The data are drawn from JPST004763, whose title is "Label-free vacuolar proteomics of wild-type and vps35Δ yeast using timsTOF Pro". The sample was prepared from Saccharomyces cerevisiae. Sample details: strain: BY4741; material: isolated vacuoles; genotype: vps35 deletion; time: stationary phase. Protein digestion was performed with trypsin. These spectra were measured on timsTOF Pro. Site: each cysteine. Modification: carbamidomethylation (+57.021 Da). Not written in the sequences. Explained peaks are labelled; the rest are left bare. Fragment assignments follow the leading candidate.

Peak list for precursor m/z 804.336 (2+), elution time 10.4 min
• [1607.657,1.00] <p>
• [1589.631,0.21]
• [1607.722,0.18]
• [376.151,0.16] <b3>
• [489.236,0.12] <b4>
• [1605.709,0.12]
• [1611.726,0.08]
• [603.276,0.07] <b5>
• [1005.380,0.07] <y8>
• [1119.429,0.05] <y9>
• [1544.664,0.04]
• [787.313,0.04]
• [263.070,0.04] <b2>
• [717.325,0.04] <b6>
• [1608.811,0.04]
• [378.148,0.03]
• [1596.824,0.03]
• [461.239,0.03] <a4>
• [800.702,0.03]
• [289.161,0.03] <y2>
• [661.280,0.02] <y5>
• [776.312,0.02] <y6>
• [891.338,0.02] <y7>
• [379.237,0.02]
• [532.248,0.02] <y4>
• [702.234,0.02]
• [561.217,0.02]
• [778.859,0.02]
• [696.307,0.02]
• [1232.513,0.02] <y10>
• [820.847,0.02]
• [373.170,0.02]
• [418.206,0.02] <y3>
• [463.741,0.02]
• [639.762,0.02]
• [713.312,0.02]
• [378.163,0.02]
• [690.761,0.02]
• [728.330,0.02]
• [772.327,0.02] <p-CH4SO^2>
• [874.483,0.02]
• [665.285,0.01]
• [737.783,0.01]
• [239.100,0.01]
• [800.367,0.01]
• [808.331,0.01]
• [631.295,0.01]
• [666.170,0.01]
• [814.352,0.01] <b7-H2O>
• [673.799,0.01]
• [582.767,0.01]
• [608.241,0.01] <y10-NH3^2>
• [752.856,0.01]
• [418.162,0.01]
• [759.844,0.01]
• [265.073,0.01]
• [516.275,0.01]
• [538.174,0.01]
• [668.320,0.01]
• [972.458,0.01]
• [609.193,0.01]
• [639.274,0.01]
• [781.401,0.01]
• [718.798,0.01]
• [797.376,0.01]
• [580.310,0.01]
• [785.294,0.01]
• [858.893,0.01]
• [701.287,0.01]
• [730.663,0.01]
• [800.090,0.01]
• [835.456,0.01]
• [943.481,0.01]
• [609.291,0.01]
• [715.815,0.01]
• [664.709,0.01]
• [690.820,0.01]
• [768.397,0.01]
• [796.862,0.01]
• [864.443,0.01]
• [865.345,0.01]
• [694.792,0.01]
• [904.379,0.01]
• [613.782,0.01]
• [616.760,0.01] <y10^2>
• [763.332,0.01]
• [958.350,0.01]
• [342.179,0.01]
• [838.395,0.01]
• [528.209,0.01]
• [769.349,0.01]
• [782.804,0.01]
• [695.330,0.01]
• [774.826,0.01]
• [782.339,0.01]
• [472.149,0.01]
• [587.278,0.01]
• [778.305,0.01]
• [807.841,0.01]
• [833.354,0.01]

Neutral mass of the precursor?
Computed: 1606.657 Da. Method: (m/z − 1.00728) × 2.

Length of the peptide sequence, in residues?
The peptide is 13 residues long.

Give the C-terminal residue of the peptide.
R, arginine.

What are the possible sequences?
M(ox)DLLNNDDENENR
Estimated confidence: confident
Lower-ranked matches: -

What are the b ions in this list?
b2, b3, b4, b5 and b6.